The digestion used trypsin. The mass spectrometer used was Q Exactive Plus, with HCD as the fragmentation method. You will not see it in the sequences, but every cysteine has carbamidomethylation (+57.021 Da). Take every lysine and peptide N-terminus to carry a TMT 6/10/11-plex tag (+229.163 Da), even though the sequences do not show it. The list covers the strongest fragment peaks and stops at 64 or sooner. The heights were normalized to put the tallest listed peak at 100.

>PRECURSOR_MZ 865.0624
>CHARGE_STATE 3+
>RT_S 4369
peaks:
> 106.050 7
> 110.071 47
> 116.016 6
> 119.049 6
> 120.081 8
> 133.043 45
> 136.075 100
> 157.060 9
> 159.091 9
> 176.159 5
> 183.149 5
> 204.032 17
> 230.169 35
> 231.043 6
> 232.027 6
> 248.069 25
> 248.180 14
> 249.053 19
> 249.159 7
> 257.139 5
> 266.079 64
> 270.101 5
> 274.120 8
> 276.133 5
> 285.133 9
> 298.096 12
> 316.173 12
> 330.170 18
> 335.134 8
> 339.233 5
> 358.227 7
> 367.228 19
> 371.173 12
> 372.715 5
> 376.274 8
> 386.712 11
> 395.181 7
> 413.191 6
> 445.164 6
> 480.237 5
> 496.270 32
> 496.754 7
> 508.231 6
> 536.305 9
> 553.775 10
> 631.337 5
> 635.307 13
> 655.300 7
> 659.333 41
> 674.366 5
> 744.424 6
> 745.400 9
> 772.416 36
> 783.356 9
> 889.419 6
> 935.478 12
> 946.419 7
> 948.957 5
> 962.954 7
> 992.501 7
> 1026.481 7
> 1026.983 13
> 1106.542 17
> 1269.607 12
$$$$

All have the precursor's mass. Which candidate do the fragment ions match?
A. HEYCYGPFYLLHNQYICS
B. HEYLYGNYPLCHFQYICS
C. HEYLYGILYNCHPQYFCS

B - HEYLYGNYPLCHFQYICS. How many b and y ions does each candidate match? 7 for A, 16 for B and 11 for C.

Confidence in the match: 99%
Annotated peaks: y1 at 106.050; Imm-H at 110.071; Imm-F at 120.081; Imm-C(cam) at 133.043; Imm-Y at 136.075; intact tag at 230.169; y2-18 at 248.069; int HF-28 at 257.139; y2 at 266.079; int CH-28 at 270.101; int LC at 274.120; int FQ at 276.133; int HF at 285.133; int CH at 298.096; b3^2 at 330.170; int YGN at 335.134; a1 at 339.233; b1 at 367.228; int PLC at 371.173; b4^2 at 386.712; int HFQ at 413.191; int CHF at 445.164; b2 at 496.270; b6^2 at 496.754; int PLCH at 508.231; b7^2 at 553.775; a3 at 631.337; b8^2 at 635.307; int PLCHF at 655.300; b3 at 659.333; a4 at 744.424; b4 at 772.416; int PLCHFQ at 783.356; b5 at 935.478; b6 at 992.501; b14^2 at 1026.481; b14^2+i at 1026.983; b7 at 1106.542; b8 at 1269.607